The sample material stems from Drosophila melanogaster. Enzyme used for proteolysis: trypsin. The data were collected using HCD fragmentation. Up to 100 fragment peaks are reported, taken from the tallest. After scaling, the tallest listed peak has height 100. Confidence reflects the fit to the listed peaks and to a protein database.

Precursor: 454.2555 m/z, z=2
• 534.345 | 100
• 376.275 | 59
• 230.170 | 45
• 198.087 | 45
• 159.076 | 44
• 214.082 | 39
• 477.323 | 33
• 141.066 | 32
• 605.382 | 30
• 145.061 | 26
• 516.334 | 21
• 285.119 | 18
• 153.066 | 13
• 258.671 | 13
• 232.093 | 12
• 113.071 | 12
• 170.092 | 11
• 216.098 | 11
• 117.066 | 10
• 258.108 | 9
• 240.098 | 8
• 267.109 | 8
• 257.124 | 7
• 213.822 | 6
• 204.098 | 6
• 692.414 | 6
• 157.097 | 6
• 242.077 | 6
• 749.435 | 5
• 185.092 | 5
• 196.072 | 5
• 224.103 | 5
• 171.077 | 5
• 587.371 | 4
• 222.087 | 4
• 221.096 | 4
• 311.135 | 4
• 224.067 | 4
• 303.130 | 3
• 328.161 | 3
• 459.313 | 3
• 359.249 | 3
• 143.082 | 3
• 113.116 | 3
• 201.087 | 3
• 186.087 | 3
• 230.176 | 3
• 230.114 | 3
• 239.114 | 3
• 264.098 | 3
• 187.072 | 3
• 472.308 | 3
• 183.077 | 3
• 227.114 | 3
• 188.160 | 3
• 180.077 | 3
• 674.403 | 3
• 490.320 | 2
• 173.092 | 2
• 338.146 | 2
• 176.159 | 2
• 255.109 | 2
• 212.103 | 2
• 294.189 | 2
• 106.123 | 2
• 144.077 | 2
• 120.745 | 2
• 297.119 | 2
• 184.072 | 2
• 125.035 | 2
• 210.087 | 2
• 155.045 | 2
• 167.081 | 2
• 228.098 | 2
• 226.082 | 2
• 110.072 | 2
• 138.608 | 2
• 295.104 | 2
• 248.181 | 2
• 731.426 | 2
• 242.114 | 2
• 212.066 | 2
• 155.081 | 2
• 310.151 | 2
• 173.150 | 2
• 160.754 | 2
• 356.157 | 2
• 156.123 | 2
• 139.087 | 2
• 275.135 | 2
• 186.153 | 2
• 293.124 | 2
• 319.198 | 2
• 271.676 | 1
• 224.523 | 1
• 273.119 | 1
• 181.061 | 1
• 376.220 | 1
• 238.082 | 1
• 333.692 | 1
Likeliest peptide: ASGSAGTK[TMT6plex] (confidence 99%)
Modifications: a TMT 6/10/11-plex tag on K8; Elemental formula: C34[13C]4H67N10[15N]O14; Mass error: -1.0 ppm; Matched intensity: 70%; Cleavages seen: 6 of 7; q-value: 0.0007; Observed mass: 906.496 Da; Stretches of unproven order: A1-S2
Fragment annotation:
y3	534.35
y1	376.28
cleaved tag	230.17
b3-H2O	198.09
b2	159.08
int(SGS-H2O)	214.08
y2	477.32
b2-H2O	141.07
y4	605.38
int(SG)	145.06
y3-H2O	516.33
b4-H2O	285.12
int(SGS)	232.09
b3	216.10
int(SG-CO)	117.07
y5	692.41
y6	749.44
y4-H2O	587.37
b4	303.13
y2-H2O	459.31
y1-NH3	359.25
int(AGT)	230.11
y5-H2O	674.40
int(AGT-H2O)	212.10
y4-H2O(2+)	294.19
y6-H2O	731.43
b5-H2O	356.16
a4	275.14
int(GSAG)	273.12